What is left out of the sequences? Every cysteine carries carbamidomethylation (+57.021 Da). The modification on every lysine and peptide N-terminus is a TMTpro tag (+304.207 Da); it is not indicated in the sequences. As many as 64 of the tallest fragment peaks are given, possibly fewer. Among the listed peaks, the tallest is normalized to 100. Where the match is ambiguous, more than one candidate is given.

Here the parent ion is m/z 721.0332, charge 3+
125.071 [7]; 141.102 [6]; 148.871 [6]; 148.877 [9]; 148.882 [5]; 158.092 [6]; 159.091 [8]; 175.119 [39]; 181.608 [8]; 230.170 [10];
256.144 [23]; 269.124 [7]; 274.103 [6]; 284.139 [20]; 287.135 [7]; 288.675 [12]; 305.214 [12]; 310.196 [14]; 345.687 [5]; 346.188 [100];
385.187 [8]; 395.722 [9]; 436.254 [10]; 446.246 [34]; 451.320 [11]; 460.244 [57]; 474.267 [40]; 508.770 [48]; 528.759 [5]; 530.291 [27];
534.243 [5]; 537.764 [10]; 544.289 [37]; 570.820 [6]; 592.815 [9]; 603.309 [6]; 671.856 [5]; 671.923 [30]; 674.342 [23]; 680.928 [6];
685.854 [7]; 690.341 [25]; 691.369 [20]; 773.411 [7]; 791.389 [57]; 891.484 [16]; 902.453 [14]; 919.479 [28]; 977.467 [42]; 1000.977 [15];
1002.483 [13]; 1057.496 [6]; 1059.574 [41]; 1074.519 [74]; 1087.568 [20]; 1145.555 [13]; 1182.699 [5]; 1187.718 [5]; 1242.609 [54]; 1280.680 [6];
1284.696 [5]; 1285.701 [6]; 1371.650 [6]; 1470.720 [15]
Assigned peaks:
175.119,y1
474.267,y4
603.309,y5
690.341,y6
791.389,y7
977.467,y8
1074.519,y9
537.764,y9++
1145.555,y10
1242.609,y11
1371.650,y12
1470.720,y13
288.675,b2++
691.369,b3
346.188,b3++
395.722,b4++
919.479,b5
460.244,b5++
508.770,b6++
1087.568,b7
544.289,b7++
592.815,b8++
685.854,b9++
158.092,y1-NH3
287.135,y2-NH3
1057.496,y9-NH3
528.759,y9-H2O++
674.342,b3-NH3
773.411,b4-NH3
902.453,b5-NH3
891.484,a5
1059.574,a7
256.144,internal PW-CO
274.103,internal SEG
284.139,internal PW
385.187,internal PWT
159.091,immonium W
305.214,intact tag
Proposed sequence: RDDVEPAPWTSEGIER
Reliability: 0.99
Protein match: E3 ubiquitin-protein ligase UHRF2 (UHRF2, Q96PU4)
Protein positions: 612-627
Stretches of unproven order: R1-D2, G13-E15

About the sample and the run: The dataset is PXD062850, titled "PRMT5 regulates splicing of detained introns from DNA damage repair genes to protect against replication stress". The sample was taken from Homo sapiens. Sample details: material: Merkel cell carcinoma cells. Protease for the digest: trypsin. The mass spectrometer used was Orbitrap Eclipse, with HCD as the fragmentation method.